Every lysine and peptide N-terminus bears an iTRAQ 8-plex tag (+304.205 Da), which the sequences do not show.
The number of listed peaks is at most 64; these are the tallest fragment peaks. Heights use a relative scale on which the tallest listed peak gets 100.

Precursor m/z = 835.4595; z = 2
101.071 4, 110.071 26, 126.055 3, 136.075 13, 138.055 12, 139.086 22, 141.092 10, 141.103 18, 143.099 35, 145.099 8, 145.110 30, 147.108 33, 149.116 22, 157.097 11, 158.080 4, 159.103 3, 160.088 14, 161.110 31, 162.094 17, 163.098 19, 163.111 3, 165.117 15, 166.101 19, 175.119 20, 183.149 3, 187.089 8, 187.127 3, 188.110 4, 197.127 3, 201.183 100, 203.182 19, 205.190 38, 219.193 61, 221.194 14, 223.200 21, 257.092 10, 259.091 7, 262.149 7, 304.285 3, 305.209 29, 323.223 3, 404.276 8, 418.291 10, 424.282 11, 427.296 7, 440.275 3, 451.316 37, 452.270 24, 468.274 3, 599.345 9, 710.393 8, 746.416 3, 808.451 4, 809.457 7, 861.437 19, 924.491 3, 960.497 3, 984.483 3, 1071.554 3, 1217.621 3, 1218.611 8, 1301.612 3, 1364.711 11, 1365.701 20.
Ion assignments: 451.32 (y1) | 710.39 (y4) | 809.46 (y5) | 924.49 (y6) | 1071.55 (y7) | 1218.61 (y8) | 452.27 (b1) | 599.35 (b2) | 746.42 (b3) | 861.44 (b4) | 960.50 (b5) | 424.28 (a1) | 305.21 (intact tag)
Call: FFFDVGSN[+0.9840]K
Certainty: 85%
Lower-ranked matches: none
Formula: C65[13C]14H116N16[15N]2O21; Error: +4.3 ppm; Matched intensity: 18%; Bonds covered: 6 of 8; Neutral mass: 1668.904 Da

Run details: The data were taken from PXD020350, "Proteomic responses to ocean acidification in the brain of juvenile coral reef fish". Taxonomy: Acanthochromis polyacanthus. Protease: trypsin. Instrument = Q Exactive HF.